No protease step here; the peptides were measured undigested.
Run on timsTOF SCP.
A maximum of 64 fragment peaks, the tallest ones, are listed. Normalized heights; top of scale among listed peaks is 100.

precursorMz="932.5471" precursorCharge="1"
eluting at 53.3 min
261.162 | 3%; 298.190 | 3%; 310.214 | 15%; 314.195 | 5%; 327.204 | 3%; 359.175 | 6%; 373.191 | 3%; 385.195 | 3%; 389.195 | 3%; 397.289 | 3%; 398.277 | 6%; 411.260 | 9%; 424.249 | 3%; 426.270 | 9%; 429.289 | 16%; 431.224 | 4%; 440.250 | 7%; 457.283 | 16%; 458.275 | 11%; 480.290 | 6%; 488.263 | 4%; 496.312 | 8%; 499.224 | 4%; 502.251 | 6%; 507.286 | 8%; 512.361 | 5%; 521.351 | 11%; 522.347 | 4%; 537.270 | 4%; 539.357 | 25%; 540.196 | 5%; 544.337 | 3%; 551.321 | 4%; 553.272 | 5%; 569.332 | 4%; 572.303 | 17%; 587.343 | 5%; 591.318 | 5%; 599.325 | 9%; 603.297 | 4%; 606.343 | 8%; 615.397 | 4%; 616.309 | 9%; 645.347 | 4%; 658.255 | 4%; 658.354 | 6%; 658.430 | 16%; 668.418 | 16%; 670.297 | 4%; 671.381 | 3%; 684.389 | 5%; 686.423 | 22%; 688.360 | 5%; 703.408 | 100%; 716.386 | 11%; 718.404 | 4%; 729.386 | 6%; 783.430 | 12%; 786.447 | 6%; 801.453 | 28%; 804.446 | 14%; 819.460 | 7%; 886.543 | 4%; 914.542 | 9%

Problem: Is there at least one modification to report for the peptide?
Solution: Negative.

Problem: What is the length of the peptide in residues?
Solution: A total of 8 residues.

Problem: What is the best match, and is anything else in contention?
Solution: KTPVLFDI
Estimated confidence: very strong

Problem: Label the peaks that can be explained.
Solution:
261.162,int. LF
310.214,int. PVL
327.204,b3
398.277,a4
411.260,int. TPVL
426.270,b4
457.283,int. PVLF
507.286,y4
521.351,b5-H2O
522.347,b5-H2O iso1
539.357,b5
572.303,int. PVLFD
606.343,y5
658.430,a6
668.418,b6-H2O
686.423,b6
703.408,y6
783.430,b7-H2O
786.447,y7-H2O
801.453,b7
804.446,y7
914.542,prec-H2O

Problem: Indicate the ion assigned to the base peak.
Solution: The signal at m/z 703.408 corresponds to y6, namely the last 6 residues (PVLFDI), charge 1+.

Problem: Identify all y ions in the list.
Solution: y4, y5, y6 and y7.